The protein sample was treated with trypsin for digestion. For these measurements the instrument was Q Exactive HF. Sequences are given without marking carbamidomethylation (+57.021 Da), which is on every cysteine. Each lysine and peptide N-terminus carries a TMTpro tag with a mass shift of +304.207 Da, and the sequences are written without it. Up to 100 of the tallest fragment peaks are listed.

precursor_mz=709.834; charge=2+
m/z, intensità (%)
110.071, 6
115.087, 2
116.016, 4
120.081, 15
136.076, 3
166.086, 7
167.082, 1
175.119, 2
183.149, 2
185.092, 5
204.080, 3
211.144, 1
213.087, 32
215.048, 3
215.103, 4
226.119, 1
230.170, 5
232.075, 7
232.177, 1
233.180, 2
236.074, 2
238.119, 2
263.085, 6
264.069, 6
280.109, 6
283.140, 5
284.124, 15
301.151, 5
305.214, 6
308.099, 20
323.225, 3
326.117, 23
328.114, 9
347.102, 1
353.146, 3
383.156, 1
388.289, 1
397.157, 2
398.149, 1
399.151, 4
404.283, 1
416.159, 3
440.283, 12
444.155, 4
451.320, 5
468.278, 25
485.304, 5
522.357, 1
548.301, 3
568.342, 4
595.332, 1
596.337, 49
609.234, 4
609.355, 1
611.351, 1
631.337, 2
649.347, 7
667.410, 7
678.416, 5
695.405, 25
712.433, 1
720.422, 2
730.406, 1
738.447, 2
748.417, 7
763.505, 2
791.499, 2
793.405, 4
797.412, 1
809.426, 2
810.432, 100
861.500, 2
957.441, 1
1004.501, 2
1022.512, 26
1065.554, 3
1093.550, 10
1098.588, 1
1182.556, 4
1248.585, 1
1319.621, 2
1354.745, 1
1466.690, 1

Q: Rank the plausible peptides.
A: YQVDPDACF [confident]

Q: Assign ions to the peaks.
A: 166.086 -> y1 | 326.117 -> y2 | 397.157 -> y3 | 609.234 -> y5 | 468.278 -> b1 | 596.337 -> b2 | 695.405 -> b3 | 810.432 -> b4 | 1022.512 -> b6 | 1093.550 -> b7 | 793.405 -> b4-17 | 1004.501 -> b6-18 | 440.283 -> a1 | 568.342 -> a2 | 667.410 -> a3 | 1065.554 -> a7 | 185.092 -> int DP-28 | 204.080 -> int AC-28 | 213.087 -> int DP | 215.103 -> int VD | 232.075 -> int AC | 284.124 -> int PDA | 328.114 -> int DPD | 347.102 -> int DAC | 399.151 -> int DPDA | 444.155 -> int PDAC | 120.081 -> F immonium | 136.076 -> Y immonium | 305.214 -> intact tag

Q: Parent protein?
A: Non-selective voltage-gated ion channel VDAC1 (Vdac1, Q9Z2L0), residues 225 to 233.